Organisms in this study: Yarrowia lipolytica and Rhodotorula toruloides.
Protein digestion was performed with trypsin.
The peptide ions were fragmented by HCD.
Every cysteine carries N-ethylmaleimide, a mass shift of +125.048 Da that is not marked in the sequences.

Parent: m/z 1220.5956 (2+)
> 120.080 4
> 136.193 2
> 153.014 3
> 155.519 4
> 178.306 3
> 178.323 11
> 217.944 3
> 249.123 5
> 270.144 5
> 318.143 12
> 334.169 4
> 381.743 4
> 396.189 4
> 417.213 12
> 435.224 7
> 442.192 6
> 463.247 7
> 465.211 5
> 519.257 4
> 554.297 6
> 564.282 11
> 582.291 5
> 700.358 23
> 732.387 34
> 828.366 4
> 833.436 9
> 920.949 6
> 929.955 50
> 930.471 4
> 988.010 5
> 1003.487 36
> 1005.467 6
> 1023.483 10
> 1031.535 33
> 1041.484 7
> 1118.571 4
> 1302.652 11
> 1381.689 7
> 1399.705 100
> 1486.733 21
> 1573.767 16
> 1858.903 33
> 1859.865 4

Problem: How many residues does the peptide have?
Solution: Residue count: 24.

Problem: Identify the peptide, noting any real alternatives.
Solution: FTSVFPSTSSPPSSPTTPTASQTK, 99%

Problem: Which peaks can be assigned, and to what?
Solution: 120.080 imm(F) | 249.123 b2 | 270.144 internal PTA | 318.143 b3-H2O | 417.213 b4-H2O | 435.224 b4 | 463.247 y4 | 554.297 a5 | 564.282 b5-H2O | 582.291 b5 | 700.358 y14^2+ | 732.387 y7 | 833.436 y8 | 920.949 y19-H2O^2+ | 929.955 y19^2+ | 1003.487 y20^2+ | 1023.483 b10-H2O | 1031.535 y10 | 1041.484 b10 | 1118.571 y11 | 1302.652 y13 | 1381.689 y14-H2O | 1399.705 y14 | 1486.733 y15 | 1573.767 y16 | 1858.903 y19

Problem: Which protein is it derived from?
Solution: BY PROTMAP: gi|472581915|gb|EMS19623.1| kinesin family member 20/23 [Rhodosporidium toruloides NP11] gi|647394960|emb|CDR36196.1| RHTO0S01e16358g1_1 [Rhodosporidium toruloides] (FGENESH: predicted gene_1.748, A0A0K3C8F1, Rhodotorula toruloides), residues 264 to 287.

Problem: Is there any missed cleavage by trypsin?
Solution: None were missed.

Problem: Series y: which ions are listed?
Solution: y4, y7, y8, y10, y11, y13, y14, y15, y16, y19 and y20.